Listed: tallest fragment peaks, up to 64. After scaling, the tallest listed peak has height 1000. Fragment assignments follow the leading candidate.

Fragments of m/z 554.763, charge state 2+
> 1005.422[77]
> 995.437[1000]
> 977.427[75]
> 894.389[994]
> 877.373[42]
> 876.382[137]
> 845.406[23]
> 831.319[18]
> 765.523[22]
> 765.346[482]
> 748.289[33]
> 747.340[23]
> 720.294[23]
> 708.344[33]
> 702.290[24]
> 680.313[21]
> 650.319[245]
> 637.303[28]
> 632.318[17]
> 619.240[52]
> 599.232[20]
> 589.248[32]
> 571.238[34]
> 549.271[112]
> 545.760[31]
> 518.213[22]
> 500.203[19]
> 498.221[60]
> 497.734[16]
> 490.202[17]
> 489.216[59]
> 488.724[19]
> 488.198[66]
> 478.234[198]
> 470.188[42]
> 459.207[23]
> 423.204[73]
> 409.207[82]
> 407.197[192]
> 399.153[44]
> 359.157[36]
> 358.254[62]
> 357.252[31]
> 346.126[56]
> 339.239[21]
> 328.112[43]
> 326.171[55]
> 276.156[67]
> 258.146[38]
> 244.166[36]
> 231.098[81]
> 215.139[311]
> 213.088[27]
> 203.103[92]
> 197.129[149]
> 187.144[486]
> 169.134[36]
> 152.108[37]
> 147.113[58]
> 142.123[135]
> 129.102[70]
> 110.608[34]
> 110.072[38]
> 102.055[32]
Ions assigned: 147.113 -> y1; 276.156 -> y2; 407.197 -> y3; 478.234 -> y4; 549.271 -> y5; 650.319 -> y6; 765.346 -> y7; 894.389 -> y8; 995.437 -> y9; 498.221 -> y9 2+; 215.139 -> b2; 459.207 -> b4; 129.102 -> y1-H2O; 258.146 -> y2-H2O; 747.340 -> y7-H2O; 876.382 -> y8-H2O; 977.427 -> y9-H2O; 489.216 -> y9-H2O 2+; 197.129 -> b2-H2O; 326.171 -> b3-H2O; 187.144 -> a2; 545.760 -> p-H2O 2+; 203.103 -> internal-TE-CO; 213.088 -> internal-TE-H2O; 231.098 -> internal-TE; 328.112 -> internal-TED-H2O; 346.126 -> internal-TED; 359.157 -> internal-DTAA; 102.055 -> imm. E
Candidate sequences:
1. ITEDTAAMEK - almost certain
Modified residues: none
Elemental formula: C45H77N11O19S
Theoretical neutral mass: 1107.5118 Da
Bonds covered: 9 of 9
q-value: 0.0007
Protein: CO-methylating acetyl-CoA synthase corrinoid iron-sulfur protein large subunit (SAMN02745218_02302, A0A1M5BT36)
Position in protein: 161-170
Cleavage: one end was not made by the enzyme

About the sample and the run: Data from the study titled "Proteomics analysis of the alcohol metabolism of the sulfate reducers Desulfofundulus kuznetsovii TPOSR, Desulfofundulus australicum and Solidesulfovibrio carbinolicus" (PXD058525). Recorded for this sample: organism: Desulfofundulus kuznetsovii; strain: TPOSR; material: cells; genotype: wild type; treatment: electron donor: butanol; dose: 5 mM; medium: sulfate basal medium with cobalt and vitamin B12; time: mid-exponential phase; setting: 55 °C. Protease: trypsin. Fragmentation was carried out by HCD, with Orbitrap Exploris 480 as the instrument.